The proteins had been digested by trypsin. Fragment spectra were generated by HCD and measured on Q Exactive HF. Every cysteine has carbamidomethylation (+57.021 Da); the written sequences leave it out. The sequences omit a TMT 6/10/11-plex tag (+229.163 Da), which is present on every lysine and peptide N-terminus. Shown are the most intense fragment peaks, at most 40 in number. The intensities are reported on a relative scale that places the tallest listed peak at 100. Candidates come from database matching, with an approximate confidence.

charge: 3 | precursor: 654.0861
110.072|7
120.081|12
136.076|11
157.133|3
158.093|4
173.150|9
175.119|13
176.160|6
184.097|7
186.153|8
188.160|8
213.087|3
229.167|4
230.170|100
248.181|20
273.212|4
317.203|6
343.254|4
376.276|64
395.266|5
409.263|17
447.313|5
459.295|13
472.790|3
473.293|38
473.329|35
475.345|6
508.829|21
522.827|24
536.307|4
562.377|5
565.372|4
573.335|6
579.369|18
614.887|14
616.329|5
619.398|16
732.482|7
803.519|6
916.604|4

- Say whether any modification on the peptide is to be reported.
  No reportable modification.

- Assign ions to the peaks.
  376.276 y1 +K | 475.345 y2 +V | 562.377 y3 +S | 619.398 y4 +G | 732.482 y5 +L | 803.519 y6 +A | 916.604 y7 +L | 409.263 b3++ +TKE | 473.293 b4++ +Q | 522.827 b5++ +V | 579.369 b6++ +L | 614.887 b7++ +A | 230.170 cleaved tag

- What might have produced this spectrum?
  TKEQVLALGSVK, 0.99

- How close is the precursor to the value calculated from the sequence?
  Since the calculated m/z is 654.0852, the error works out to +1.4 ppm.

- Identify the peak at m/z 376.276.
  You are looking at y1 at m/z 376.276, which corresponds to the last residue (K), charge 1+.

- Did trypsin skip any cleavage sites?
  1 altogether: after K2.

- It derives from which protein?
  Uncharacterized protein (EHUX00137_LOCUS45505, A0A7S3TWN4), residues 607 to 618 (not unique: other genes encoding it, 1).